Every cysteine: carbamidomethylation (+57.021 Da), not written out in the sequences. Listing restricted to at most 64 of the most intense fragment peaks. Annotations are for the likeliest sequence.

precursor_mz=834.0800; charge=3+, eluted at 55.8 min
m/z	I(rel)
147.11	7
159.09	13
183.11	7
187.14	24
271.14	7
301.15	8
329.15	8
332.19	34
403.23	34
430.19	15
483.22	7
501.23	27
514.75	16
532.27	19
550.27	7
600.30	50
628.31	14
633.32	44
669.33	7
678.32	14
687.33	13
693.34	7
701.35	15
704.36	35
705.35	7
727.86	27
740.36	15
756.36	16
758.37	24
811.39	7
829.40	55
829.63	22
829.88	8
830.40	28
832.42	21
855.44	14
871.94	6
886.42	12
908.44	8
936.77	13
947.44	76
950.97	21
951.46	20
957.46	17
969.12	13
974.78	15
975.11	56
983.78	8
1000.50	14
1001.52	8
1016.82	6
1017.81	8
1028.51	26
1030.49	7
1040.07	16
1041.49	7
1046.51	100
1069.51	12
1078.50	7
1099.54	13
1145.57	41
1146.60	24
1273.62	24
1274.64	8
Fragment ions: 147.11 is y1 +K; 332.19 is y3 +GQ; 403.23 is y4 +A; 532.27 is y5 +E; 633.32 is y6 +T; 704.36 is y7 +A; 832.42 is y8 +Q; 947.44 is y9 +D; 1046.51 is y10 +V; 1145.57 is y11 +V; 1273.62 is y12 +Q; 701.35 is y13++ +Q; 871.94 is y18++; 950.97 is y20++ +SA; 1000.50 is y21++ +V; 301.15 is b3 +TAQ; 430.19 is b4 +E; 501.23 is b5 +A; 600.30 is b6 +V; 687.33 is b7 +S; 758.37 is b8 +A; 829.40 is b9 +A; 886.42 is b10 +G; 957.46 is b11 +A; 1028.51 is b12 +A; 1099.54 is b13 +A; 514.75 is y10-H2O++; 628.31 is y12-H2O++; 727.86 is y14-H2O++; 483.22 is b5-H2O; 669.33 is b7-H2O; 740.36 is b8-H2O; 811.39 is b9-H2O; 271.14 is int. AAQ; 329.15 is int. AQE
Proposed peptide: TAQEAVSAAGAAAQQVVDQATEAGQK
P(correct): 99%
Other contenders: nothing close
Chemical formula: C102H170N32O41; Monoisotopic mass: 2499.2201 Da; Error: -0.8 ppm; Bonds covered: 22 of 25; Protein: Adipogenesis regulatory factor (ADIRF, Q15847); Position in protein: 16-41; Species: Homo sapiens

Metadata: This sample is of Homo sapiens origin. The method of fragmentation was HCD.